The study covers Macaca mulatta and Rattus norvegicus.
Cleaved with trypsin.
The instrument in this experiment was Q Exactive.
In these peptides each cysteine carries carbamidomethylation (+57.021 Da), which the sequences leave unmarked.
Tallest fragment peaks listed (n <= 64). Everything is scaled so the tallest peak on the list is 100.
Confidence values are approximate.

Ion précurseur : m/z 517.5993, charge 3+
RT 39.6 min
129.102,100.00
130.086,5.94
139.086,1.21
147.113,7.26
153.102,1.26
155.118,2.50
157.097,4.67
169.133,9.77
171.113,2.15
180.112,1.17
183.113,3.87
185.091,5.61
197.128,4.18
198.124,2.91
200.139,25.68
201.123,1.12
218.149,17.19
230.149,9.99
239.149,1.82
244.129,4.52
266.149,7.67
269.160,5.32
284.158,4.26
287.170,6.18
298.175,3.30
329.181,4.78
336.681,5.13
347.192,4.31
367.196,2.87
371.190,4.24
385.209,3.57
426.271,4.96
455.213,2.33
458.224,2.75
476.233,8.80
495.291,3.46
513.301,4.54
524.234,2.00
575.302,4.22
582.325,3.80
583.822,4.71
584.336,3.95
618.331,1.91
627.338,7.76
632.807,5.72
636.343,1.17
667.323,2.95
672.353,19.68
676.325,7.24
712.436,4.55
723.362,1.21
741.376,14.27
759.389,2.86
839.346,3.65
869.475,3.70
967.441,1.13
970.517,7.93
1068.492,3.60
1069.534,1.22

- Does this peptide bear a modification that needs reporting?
  Yes. Modification(s): phosphorylation on S8.

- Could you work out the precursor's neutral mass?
  That works out to 1549.776 Da: (m/z − 1.00728) × 3.

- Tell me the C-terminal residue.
  Lysine, written K.

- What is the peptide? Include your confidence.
  1. AKSPVTKS[+79.9663]PVEEAK: confident, 99%

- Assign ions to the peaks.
  129.102: y1-H2O; 130.086: y1-NH3; 147.113: y1; 157.097: SP-CO internal; 169.133: PV-CO internal; 183.113: b2-NH3; 185.091: SP internal; 197.128: PV internal; 200.139: b2; 201.123: y2-NH3; 218.149: y2; 230.149: TK internal; 269.160: b3-H2O; 284.158: b6-NH3++; 287.170: b3; 298.175: PVT internal; 329.181: y3-H2O; 336.681: y6++; 347.192: y3; 367.196: b4-NH3; 371.190: y7-H3PO4++; 385.209: SPVT internal; 426.271: PVTK internal; 455.213: PVEE internal; 458.224: y4-H2O; 476.233: y4; 575.302: y5; 583.822: y11-H3PO4++; 584.336: b6; 618.331: b12-H3PO4++; 627.338: y12-H3PO4++; 632.807: y11++; 667.323: b12++; 672.353: y6; 676.325: y12++; 712.436: b7; 741.376: y7-H3PO4; 839.346: y7; 869.475: y8-H3PO4; 967.441: y8; 970.517: y9-H3PO4; 1068.492: y9

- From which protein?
  Neurofilament medium polypeptide (NEFM, F6XT64, Macaca mulatta), residues 681 to 694; it is shared, with other genes numbering 1.

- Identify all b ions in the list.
  b2, b3, b6, b7 and b12.